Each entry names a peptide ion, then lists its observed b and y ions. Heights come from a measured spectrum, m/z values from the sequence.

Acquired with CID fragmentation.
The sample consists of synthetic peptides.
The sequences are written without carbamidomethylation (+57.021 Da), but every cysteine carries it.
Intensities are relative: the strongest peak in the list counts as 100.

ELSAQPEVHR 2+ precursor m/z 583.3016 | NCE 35
175.1190 / 2 y1
243.1339 / 2 b2
312.1779 / 18 y2
319.1745 / 1 y5++
330.1660 / 2 b3
383.2037 / 15 y6++
401.2031 / 4 b4
411.2463 / 7 y3
418.7223 / 4 y7++
462.2383 / 25 y8++
496.2458 / 1 b9++
518.7803 / 6 y9++
529.2617 / 10 b5
540.2889 / 2 y4
626.3144 / 1 b6
637.3416 / 100 y5
755.3570 / 1 b7
765.4002 / 19 y6
836.4373 / 8 y7
854.4254 / 3 b8
923.4694 / 13 y8
991.4843 / 4 b9
1036.5535 / 1 y9

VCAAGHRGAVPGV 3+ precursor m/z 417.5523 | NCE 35
118.0863 / 1 y1
175.1077 / 2 y2
260.1064 / 2 b2
272.1605 / 22 y3
298.6341 / 1 b6++
328.1979 / 1 y7++
331.1435 / 1 b3
371.2289 / 1 y4
376.6847 / 1 b7++
396.7274 / 3 y8++
402.1806 / 6 b4
405.1954 / 7 b8++
425.2381 / 1 y9++
440.7140 / 2 b9++
459.2020 / 1 b5
460.7567 / 1 y10++
490.2482 / 80 b10++
496.2752 / 6 y11++
538.7745 / 14 b11++
567.2853 / 100 b12++
576.2905 / 6 y12++
596.2609 / 1 b6
655.3886 / 1 y7
752.3621 / 1 b7
792.4475 / 1 y8
880.4207 / 1 b9
979.4891 / 1 b10
991.5432 / 1 y11

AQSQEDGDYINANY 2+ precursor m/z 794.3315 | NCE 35
287.1350 / 2 b3
296.1241 / 15 y2
367.1612 / 6 y3
415.1936 / 4 b4
481.2041 / 35 y4
544.2361 / 12 b5
594.2882 / 24 y5
659.2631 / 17 b6
716.2845 / 4 b7
757.3515 / 32 y6
831.3115 / 39 b8
872.3785 / 3 y7
929.4000 / 12 y8
994.3748 / 36 b9
1044.4269 / 17 y9
1107.4589 / 100 b10
1173.4695 / 7 y10
1221.5018 / 22 b11
1292.5389 / 28 b12
1301.5281 / 2 y11
1388.5601 / 1 y12
1406.5819 / 6 b13

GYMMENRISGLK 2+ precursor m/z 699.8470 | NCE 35
221.0921 / 9 b2
260.1969 / 7 y2
317.2183 / 18 y3
337.2214 / 1 y6++
352.1326 / 19 b3
394.2429 / 5 y7++
404.2504 / 39 y4
441.6835 / 1 b7++
458.7642 / 4 y8++
483.1730 / 3 b4
498.2255 / 1 b8++
517.3344 / 16 y5
524.2844 / 40 y9++
541.7415 / 1 b9++
570.2523 / 5 b10++
589.8046 / 100 y10++
612.2156 / 4 b5
671.3363 / 19 y11++
673.4355 / 17 y6
726.2585 / 1 b6
787.4785 / 63 y7
882.3597 / 41 b7
916.5211 / 62 y8
995.4437 / 44 b8
1047.5615 / 63 y9
1082.4757 / 36 b9
1139.4972 / 38 b10
1178.6021 / 23 y10
1252.5813 / 84 b11

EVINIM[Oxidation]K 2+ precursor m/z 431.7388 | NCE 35
147.1128 / 7 y1
229.1183 / 6 b2
261.1412 / 1 y4++
294.1482 / 20 y2
317.6833 / 41 y5++
342.2024 / 1 b3
367.2175 / 1 y6++
407.2323 / 22 y3
456.2453 / 1 b4
521.2752 / 100 y4
569.3293 / 1 b5
634.3593 / 24 y5
716.3647 / 1 b6
733.4277 / 1 y6